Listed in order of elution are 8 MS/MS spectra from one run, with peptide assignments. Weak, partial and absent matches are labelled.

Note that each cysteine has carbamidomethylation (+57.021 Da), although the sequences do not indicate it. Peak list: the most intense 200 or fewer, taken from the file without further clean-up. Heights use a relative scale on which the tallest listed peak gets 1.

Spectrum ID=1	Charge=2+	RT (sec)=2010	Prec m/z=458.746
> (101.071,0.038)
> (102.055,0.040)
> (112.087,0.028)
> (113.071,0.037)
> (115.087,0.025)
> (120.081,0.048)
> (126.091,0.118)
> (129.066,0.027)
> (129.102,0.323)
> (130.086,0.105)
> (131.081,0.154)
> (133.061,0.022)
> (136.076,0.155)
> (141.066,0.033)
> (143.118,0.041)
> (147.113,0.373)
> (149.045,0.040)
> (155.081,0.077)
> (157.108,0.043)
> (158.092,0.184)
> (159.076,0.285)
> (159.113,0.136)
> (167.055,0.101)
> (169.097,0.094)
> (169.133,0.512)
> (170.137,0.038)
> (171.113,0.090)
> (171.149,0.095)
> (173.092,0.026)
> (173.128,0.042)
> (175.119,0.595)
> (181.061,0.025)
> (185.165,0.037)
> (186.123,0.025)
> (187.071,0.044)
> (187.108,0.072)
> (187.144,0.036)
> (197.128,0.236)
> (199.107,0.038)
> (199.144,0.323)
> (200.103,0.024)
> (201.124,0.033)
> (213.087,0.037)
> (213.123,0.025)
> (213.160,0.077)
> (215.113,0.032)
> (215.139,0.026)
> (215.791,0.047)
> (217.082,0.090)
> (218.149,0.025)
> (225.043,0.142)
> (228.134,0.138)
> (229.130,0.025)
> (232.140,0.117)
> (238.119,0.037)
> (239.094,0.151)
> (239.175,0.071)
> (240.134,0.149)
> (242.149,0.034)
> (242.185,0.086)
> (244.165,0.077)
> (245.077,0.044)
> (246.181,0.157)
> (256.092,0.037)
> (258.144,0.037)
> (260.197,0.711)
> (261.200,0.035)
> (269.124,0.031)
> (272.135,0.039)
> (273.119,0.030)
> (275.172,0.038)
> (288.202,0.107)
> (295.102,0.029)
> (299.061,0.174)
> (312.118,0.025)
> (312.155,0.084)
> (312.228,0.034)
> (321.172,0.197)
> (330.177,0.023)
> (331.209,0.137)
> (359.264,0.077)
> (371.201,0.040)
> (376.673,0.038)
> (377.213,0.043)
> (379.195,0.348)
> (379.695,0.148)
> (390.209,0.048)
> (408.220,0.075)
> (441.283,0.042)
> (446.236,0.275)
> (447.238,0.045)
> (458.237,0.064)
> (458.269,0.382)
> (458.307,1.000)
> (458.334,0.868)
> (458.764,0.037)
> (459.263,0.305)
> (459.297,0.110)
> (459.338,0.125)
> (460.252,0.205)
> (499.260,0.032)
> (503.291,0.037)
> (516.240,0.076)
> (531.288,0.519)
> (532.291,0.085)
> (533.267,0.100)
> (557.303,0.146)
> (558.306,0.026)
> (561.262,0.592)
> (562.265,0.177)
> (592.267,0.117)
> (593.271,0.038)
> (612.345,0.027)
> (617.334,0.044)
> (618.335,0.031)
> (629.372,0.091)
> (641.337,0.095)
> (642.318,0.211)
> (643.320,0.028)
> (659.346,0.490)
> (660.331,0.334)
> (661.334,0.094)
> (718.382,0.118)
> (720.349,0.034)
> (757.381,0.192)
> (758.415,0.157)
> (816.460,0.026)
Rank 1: ASVQAEVGR
Estimated probability: 0.90
Elemental formula: C37H65N13O14
Backbone bonds with an ion: 6 of 8
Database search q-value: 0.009
Marked peaks: 175.119 y1, 232.140 y2, 331.209 y3, 531.288 y5, 659.346 y6, 330.177 y6++, 758.415 y7, 159.076 b2, 258.144 b3, 157.108 y1-H2O, 158.092 y1-NH3, 215.113 y2-NH3, 641.337 y6-H2O, 642.318 y6-NH3, 321.172 y6-H2O++, 371.201 y7-NH3++, 141.066 b2-H2O, 240.134 b3-H2O, 131.081 a2, 101.071 Imm-Q, 102.055 Imm-E, 112.087 Imm-R-NH3, 532.291 y5 isotope, 643.320 y6-NH3 isotope

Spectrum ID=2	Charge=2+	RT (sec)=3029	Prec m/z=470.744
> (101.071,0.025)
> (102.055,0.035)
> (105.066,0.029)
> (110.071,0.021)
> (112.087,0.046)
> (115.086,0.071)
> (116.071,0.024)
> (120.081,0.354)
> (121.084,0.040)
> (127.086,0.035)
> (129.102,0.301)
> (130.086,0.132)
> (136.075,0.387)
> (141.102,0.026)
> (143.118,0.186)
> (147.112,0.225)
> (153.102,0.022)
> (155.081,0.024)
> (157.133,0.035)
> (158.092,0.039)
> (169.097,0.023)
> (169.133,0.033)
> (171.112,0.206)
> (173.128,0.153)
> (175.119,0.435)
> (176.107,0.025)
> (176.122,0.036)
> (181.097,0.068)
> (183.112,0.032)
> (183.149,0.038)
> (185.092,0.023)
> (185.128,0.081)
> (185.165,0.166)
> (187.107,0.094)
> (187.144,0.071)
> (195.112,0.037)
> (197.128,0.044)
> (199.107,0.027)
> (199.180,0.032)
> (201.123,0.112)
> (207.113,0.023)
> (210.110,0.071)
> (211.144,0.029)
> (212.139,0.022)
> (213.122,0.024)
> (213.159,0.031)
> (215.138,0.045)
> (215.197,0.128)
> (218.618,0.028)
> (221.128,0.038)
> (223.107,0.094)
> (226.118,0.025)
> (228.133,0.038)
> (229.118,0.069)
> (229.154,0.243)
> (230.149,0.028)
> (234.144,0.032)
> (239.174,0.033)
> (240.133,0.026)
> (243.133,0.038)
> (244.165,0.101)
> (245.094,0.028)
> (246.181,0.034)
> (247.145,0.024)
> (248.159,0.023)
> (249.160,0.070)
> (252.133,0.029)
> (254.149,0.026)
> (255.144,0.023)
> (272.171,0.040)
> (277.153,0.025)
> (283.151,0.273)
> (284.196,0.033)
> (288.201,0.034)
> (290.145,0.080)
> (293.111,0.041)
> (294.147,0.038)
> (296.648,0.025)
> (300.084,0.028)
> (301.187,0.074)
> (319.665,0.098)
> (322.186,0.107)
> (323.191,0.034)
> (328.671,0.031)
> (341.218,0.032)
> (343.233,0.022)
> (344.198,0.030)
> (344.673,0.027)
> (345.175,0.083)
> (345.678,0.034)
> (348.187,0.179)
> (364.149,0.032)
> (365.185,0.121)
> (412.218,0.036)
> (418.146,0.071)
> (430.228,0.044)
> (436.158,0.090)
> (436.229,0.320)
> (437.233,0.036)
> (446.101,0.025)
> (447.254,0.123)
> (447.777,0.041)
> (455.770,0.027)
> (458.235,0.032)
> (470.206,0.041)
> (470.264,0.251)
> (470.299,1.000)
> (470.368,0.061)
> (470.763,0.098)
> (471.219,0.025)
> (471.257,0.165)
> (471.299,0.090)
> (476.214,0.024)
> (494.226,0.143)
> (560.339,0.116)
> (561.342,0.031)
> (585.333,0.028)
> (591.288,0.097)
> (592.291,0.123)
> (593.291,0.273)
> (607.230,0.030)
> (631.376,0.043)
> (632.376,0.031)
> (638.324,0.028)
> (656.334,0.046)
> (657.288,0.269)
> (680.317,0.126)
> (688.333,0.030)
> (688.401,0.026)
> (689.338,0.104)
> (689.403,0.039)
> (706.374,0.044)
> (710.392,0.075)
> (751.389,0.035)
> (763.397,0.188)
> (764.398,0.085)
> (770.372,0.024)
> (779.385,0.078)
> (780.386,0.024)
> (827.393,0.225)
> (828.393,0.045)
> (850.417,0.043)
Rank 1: LAYVMESK
Estimated probability: 0.70
Marked peaks: 147.112 y1, 234.144 y2, 494.226 y4, 593.291 y5, 827.393 y7, 185.128 b2, 348.187 b3, 447.254 b4, 129.102 y1-H2O, 130.086 y1-NH3, 345.175 y3-H2O, 476.214 y4-H2O, 689.338 b6-H2O, 157.133 a2, 102.055 Imm-E, 136.075 Imm-Y, 828.393 y7 isotope

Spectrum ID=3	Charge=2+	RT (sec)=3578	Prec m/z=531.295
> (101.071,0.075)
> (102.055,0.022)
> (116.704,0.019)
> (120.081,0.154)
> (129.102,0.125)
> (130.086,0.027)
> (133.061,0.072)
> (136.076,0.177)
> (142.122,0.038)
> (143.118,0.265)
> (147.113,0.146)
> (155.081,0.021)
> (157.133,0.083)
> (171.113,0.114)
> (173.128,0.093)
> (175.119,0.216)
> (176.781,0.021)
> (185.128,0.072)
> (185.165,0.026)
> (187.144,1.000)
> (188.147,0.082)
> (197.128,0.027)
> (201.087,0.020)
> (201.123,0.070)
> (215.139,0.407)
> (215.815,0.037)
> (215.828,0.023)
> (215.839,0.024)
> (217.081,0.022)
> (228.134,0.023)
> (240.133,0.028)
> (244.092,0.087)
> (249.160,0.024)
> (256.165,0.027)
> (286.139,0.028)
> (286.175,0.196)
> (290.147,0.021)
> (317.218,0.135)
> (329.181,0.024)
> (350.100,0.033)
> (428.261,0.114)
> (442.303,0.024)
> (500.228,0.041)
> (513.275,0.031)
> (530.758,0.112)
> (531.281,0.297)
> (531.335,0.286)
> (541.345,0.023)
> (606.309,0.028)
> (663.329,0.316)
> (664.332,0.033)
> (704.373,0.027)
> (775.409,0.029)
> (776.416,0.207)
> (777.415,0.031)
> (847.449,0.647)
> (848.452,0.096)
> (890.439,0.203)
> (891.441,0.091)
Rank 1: TIALGSSDGLK
Estimated probability: 0.95
Elemental formula: C45H80N12O17
Backbone bonds with an ion: 6 of 10
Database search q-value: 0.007
Marked peaks: 147.113 y1, 317.218 y3, 606.309 y6, 663.329 y7, 776.416 y8, 847.449 y9, 215.139 b2, 286.175 b3, 129.102 y1-H2O, 130.086 y1-NH3, 197.128 b2-H2O, 187.144 a2, 143.118 int. LG-CO, 157.133 int. IA-CO, 171.113 int. LG, 185.128 int. IA, 286.139 int. DGL, 329.181 int. ALGS, 188.147 a2 isotope, 664.332 y7 isotope, 777.415 y8 isotope, 848.452 y9 isotope

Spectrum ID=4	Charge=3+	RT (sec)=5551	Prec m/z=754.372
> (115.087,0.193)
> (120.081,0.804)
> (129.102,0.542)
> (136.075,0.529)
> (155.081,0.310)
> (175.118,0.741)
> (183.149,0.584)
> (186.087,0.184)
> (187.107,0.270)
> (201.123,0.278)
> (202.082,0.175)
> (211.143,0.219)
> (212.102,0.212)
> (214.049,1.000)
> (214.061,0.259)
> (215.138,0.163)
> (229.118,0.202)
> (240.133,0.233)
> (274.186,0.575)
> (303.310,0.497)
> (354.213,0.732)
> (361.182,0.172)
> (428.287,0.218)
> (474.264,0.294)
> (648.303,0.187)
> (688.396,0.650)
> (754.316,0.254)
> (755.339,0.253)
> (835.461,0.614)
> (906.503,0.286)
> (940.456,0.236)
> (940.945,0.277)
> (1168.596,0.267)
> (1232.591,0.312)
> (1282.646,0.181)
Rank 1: unknown

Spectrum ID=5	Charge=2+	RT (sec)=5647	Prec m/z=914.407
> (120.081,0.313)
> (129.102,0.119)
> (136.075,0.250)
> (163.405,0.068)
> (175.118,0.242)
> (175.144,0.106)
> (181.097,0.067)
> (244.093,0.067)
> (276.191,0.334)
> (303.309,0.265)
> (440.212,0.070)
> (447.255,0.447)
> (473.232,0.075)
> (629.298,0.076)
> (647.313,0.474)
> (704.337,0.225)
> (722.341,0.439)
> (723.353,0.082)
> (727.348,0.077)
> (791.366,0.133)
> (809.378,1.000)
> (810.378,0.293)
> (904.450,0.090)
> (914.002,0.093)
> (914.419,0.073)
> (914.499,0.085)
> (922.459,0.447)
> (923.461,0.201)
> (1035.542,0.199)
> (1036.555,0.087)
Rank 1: none found

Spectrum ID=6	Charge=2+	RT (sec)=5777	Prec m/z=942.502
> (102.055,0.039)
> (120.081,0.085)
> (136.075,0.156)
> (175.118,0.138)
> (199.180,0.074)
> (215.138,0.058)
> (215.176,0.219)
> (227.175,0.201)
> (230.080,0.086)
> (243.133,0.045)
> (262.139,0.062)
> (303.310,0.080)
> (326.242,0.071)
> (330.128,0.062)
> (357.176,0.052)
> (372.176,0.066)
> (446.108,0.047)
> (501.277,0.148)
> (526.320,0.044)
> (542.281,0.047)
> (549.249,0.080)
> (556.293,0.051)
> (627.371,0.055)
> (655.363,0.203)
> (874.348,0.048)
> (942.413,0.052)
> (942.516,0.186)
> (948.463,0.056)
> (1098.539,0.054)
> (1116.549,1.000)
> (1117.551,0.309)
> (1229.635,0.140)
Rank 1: LLVAEEIPASALQSEEGK
Estimated probability: 0.90
Elemental formula: C82H138N20O30
Backbone bonds with an ion: 7 of 17
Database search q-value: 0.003
Marked peaks: 549.249 y5, 948.463 y9, 1116.549 y11, 1229.635 y12, 227.175 b2, 326.242 b3, 526.320 b5, 655.363 b6, 1098.539 y11-H2O, 199.180 a2, 627.371 a6, 215.138 int. EI-CO, 243.133 int. EI, 330.128 int. AEE, 372.176 int. EEI, 102.055 Imm-E, 1117.551 y11 isotope

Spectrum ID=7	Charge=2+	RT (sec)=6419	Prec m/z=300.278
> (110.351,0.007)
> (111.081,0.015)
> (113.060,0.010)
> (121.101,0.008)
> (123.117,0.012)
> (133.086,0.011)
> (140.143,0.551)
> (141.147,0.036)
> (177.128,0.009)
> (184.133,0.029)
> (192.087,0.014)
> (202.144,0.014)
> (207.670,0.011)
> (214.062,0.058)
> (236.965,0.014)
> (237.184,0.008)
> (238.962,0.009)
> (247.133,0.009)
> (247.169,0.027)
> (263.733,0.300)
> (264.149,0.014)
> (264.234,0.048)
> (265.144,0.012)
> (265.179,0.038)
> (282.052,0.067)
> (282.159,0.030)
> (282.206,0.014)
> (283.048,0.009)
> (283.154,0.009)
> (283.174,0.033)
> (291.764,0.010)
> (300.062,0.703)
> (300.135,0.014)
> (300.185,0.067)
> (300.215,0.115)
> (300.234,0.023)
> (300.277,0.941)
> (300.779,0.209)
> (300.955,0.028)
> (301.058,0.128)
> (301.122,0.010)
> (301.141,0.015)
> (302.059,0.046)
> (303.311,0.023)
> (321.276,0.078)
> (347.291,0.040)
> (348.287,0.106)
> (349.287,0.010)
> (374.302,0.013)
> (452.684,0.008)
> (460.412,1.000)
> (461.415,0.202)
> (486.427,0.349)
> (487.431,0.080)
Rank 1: no peptide assigned

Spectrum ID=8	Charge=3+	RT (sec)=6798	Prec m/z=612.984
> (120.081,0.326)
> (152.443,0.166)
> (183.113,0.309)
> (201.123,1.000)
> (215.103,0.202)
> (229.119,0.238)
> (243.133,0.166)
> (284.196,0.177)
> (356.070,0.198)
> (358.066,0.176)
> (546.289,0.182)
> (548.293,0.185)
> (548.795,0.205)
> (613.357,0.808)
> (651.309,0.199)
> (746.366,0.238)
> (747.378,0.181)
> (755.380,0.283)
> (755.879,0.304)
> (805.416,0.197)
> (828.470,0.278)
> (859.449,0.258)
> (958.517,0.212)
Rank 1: EVVDAVEHVIAELNDGK
Estimated probability: 0.90
Elemental formula: C79H129N21O29
Backbone bonds with an ion: 7 of 16
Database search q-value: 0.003
Marked peaks: 546.289 y5, 746.366 y7, 859.449 y8, 958.517 y9, 548.293 y10++, 755.380 y14++, 229.119 b2, 201.123 a2, 215.103 int. VD, 243.133 int. EL, 284.196 int. VIA, 548.795 y10++ isotope, 755.879 y14++ isotope

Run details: Proteins were digested with trypsin. Acquired on Q Exactive HF.